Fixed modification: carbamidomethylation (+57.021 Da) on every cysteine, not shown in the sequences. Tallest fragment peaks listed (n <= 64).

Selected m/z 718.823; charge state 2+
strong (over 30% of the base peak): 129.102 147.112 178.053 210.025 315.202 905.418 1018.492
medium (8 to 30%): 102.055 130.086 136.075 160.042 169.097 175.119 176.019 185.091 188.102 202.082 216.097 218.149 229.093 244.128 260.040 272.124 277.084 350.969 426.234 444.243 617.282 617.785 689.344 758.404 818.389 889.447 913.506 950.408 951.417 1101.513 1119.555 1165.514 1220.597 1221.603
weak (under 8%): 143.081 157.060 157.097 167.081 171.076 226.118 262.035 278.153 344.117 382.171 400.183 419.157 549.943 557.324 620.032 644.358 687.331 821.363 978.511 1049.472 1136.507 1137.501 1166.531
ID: DGVM[Oxidation]EMNSIEPAK 99%
Modifications: oxidation on M4
Monoisotopic mass: 1435.6323 Da
Bonds covered: 10 of 12
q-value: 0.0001
Species: Homo sapiens
Precursor neutral mass: 1435.631 Da
Order not shown by the fragments: D1-V3
What each peak is:
m/z 147.112: y1 +K
m/z 218.149: y2 +A
m/z 315.202: y3 +P
m/z 444.243: y4 +E
m/z 557.324: y5 +I
m/z 644.358: y6 +S
m/z 758.404: y7 +N
m/z 889.447: y8 +M
m/z 1018.492: y9 +E
m/z 1165.514: y10 +M[Oxidation]
m/z 272.124: b3 +DGV
m/z 419.157: b4 +M[Oxidation]
m/z 129.102: y1-H2O
m/z 130.086: y1-NH3
m/z 426.234: y4-H2O
m/z 244.128: a3
m/z 102.055: imm. E

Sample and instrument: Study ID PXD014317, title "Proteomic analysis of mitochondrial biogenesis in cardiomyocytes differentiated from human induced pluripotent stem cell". The study's record names Homo sapiens and Mus musculus. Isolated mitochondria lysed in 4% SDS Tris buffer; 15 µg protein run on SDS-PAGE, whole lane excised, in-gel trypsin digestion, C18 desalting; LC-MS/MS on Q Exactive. Experimental condition: material: iPSC-derived cardiomyocytes; time: day 13 of differentiation; extract: mitochondria-enriched protein extract. Protein cleavage by trypsin. Instrument = Q Exactive.